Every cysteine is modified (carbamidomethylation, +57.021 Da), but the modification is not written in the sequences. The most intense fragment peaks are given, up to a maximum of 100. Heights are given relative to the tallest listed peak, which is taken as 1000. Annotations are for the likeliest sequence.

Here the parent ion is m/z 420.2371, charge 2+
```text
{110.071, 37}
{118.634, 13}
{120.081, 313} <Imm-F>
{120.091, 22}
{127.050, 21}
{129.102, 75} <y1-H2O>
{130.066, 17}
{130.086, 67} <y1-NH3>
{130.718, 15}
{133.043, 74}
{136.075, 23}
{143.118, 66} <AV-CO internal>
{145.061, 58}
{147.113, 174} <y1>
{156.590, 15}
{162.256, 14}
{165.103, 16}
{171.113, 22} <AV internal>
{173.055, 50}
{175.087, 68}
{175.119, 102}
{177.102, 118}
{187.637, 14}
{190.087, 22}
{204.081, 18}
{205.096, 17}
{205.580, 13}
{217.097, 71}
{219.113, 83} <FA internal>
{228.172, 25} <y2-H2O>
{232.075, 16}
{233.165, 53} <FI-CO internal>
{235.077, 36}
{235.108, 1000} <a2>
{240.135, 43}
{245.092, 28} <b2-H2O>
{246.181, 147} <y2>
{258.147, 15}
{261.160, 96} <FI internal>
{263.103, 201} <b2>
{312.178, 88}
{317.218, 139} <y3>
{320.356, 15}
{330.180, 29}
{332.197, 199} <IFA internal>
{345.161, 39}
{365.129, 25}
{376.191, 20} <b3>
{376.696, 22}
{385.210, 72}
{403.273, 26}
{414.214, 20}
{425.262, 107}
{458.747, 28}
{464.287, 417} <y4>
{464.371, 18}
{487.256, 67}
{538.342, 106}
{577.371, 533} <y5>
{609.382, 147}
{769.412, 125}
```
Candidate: DFIFAVK
Posterior probability: 98%
Next best: none close
Precursor error: +0.9 ppm
Intensity explained: 66%
Bonds covered: 5 of 6
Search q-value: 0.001
From protein: Lysosome-associated membrane glycoprotein 2 (Lamp2, P17047)
Organism: Mus musculus
Precursor neutral mass: 838.460 Da
Order taken from the database: D1-F2

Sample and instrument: The sample was taken from Mus musculus. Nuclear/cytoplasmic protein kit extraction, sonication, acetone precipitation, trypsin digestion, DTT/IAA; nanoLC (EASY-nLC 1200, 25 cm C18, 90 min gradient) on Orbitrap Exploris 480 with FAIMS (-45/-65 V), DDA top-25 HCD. Sample conditions: material: primary myoblasts; genotype: floxed control (Tnf flox); time: 2 days differentiation; extract: cytoplasmic protein fraction. Proteins were subjected to digestion with trypsin. Mass spectrometer: Orbitrap Exploris 480. Fragmentation method: HCD.